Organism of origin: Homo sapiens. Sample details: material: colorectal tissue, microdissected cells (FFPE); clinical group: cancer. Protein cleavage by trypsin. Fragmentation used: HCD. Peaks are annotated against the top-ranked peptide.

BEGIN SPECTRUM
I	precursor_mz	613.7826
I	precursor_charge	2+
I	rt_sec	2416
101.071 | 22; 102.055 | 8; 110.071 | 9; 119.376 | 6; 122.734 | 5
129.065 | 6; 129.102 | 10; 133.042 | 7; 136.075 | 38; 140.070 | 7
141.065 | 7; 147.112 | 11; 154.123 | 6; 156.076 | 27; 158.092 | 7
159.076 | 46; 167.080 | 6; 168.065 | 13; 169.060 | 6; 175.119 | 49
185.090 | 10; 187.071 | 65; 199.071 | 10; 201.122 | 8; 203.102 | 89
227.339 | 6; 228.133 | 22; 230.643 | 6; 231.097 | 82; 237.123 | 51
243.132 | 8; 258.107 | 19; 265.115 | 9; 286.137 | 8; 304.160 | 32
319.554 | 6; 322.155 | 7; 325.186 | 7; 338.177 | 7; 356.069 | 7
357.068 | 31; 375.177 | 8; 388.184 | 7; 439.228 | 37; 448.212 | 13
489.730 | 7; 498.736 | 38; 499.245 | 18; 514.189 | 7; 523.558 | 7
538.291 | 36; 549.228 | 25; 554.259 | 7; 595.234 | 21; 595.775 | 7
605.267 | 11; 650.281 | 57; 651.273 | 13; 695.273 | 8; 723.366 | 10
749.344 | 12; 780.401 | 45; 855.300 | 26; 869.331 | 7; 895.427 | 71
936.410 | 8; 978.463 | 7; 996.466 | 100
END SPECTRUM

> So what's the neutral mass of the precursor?
1225.551 Da, from (m/z − 1.00728) × 2.

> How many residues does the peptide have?
11 residues.

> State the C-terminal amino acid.
Residue: arginine (R).

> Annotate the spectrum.
175.119: y1, 338.177: y2, 439.228: y3, 538.291: y4, 723.366: y6, 780.401: y7, 895.427: y8, 448.212: y8 2+, 996.466: y9, 498.736: y9 2+, 231.097: b2, 158.092: y1-NH3, 978.463: y9-H2O, 489.730: y9-H2O 2+, 554.259: y10-H2O 2+, 203.102: a2, 605.267: prec-NH3 2+, 201.122: int(VT), 228.133: int(QV), 237.123: int(TY-CO), 265.115: int(TY), 101.071: Imm-Q, 102.055: Imm-E, 136.075: Imm-Y

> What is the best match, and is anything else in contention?
TETN[Deamidated]GGQVTYR (99%)

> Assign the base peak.
m/z 996.466 corresponds to y9, i.e. the last 9 residues (TNGGQVTYR), charge 1+.

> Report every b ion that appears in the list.
b2.